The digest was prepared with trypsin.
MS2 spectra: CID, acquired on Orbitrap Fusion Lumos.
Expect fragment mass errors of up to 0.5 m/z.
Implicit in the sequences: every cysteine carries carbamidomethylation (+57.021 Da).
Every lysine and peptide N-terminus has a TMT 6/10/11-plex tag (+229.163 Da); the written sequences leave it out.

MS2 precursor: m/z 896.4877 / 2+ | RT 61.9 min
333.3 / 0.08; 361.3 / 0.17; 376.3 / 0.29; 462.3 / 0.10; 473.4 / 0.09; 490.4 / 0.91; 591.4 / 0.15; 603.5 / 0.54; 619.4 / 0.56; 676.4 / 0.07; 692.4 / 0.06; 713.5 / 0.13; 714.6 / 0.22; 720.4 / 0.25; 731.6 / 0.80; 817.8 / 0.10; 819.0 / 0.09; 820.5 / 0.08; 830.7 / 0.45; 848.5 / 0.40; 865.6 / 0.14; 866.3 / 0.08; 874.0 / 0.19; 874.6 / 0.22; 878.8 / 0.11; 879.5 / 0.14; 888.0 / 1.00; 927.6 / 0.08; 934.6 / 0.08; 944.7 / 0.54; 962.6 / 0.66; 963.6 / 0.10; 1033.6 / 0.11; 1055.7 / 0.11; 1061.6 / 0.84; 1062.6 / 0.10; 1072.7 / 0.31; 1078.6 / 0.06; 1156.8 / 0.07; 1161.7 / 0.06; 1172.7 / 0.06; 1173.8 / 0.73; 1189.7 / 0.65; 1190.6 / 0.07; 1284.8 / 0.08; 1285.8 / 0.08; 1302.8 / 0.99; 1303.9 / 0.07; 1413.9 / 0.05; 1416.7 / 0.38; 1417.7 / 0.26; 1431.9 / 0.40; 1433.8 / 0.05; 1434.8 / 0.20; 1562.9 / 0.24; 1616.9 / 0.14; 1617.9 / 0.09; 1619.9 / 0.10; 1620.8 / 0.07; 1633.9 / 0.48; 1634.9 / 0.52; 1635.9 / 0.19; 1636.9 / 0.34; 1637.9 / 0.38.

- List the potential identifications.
  MEETQNVQLNK, probability 99%

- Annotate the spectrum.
  376.3: y1
603.5: y3
731.6: y4
830.7: y5
944.7: y6
1072.7: y7
1173.8: y8
1302.8: y9
1431.9: y10
361.3: b1
619.4: b3
720.4: b4
848.5: b5
962.6: b6
1061.6: b7
1189.7: b8
1416.7: b10
713.5: y4-H2O
714.6: y4-NH3
927.6: y6-NH3
1055.7: y7-NH3
1156.8: y8-NH3
1413.9: y10-H2O
1172.7: b8-NH3
333.3: a1
462.3: a2
591.4: a3
692.4: a4
820.5: a5
934.6: a6
1033.6: a7
1161.7: a8
490.4: b2 or y2
1284.8: y9-H2O or b9-H2O
963.6: b6 M+1
1062.6: b7 M+1
1190.6: b8 M+1
1303.9: y9 M+1
1417.7: b10 M+1